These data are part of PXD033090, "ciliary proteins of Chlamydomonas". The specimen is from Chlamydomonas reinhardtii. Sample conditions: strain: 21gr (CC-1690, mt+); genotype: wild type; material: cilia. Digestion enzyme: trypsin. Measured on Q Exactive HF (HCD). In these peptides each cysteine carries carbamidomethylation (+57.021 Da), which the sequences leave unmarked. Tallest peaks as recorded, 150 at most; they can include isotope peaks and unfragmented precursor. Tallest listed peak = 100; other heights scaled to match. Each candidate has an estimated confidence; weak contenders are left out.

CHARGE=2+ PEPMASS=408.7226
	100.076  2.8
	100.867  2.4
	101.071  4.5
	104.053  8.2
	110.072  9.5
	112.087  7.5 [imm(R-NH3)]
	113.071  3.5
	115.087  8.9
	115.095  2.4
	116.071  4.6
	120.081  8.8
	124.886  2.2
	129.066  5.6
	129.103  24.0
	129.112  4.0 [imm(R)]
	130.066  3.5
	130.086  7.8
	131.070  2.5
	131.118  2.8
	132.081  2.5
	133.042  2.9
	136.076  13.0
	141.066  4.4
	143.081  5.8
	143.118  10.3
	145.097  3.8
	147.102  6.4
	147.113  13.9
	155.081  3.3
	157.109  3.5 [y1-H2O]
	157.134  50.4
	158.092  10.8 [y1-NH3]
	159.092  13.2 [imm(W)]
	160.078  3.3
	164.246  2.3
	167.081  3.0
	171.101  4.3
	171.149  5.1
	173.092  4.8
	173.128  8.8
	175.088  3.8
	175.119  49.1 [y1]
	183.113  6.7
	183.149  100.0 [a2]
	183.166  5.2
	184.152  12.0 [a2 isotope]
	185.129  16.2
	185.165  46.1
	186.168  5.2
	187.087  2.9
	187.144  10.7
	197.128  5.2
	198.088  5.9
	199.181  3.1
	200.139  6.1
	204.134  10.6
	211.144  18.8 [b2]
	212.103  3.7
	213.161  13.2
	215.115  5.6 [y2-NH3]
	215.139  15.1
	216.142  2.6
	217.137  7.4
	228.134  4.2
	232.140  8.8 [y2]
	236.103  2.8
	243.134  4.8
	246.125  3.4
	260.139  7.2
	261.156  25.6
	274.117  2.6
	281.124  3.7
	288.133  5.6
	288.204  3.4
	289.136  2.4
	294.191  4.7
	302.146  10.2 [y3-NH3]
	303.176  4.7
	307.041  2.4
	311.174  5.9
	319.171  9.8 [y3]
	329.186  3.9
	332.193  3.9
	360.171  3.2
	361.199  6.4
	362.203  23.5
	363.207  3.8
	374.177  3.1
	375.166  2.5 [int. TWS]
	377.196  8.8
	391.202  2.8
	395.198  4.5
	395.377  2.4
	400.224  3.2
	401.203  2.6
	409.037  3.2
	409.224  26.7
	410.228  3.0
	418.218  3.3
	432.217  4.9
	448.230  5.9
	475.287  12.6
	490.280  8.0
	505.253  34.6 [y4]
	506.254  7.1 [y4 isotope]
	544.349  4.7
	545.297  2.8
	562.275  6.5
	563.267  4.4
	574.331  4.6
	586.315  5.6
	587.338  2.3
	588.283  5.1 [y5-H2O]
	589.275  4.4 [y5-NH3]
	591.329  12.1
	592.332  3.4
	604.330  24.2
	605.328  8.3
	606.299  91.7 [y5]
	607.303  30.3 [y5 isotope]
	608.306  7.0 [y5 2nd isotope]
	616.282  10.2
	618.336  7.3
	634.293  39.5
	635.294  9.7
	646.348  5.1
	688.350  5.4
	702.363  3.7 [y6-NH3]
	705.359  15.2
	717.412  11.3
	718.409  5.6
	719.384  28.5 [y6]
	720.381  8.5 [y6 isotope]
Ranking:
1. PITWSGR (99%)
Mods: none; Elemental formula: C37H57N11O10; Bonds covered: 6 of 6; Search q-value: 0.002; Source protein: Uncharacterized protein (CHLRE_09g390949v5, A8J199); Residues: 85-91; Observed mass: 815.431 Da; Residues whose order the peaks leave open: none